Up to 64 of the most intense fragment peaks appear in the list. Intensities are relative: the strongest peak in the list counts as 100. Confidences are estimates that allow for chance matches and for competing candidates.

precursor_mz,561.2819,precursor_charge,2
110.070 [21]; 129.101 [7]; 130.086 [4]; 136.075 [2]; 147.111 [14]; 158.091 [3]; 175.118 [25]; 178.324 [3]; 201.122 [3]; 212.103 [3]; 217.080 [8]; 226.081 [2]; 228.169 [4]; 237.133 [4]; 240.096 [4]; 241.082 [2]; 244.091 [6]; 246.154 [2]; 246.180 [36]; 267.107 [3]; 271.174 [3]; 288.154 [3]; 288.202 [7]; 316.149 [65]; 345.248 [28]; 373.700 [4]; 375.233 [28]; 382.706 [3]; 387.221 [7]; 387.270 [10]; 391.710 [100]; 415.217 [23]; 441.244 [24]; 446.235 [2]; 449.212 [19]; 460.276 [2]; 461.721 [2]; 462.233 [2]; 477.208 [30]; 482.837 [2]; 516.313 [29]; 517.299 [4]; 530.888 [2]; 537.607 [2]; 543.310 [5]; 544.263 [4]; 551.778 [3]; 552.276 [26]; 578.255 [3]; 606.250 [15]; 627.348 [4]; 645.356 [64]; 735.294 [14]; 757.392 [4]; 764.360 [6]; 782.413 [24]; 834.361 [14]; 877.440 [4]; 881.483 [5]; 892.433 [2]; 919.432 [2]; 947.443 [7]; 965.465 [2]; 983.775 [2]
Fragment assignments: 175.118: y1 +R, 288.202: y2 +L, 387.270: y3 +V, 516.313: y4 +E, 645.356: y5 +E, 782.413: y6 +H, 391.710: y6++, 881.483: y7 +V, 441.244: y7++, 241.082: b2 +(pyro)-QE, 477.208: b4 +VH, 606.250: b5 +E, 735.294: b6 +E, 834.361: b7 +V, 947.443: b8 +L, 158.091: y1-NH3, 271.174: y2-NH3, 627.348: y5-H2O, 382.706: y6-H2O++, 449.212: a4, 578.255: a5, 552.276: prec-H2O++, 237.133: internal-VH, 267.107: internal-HE, 110.070: imm. H
Ranking:
* (pyro)-QEVHEEVLR, probability 0.99
Monoisotopic mass: 1120.5513 Da
Error: -1.8 ppm
Stretches of unproven order: Q1-E2

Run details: The study covers Yarrowia lipolytica and Rhodotorula toruloides. The digesting enzyme was trypsin. Precursor fragmentation: HCD.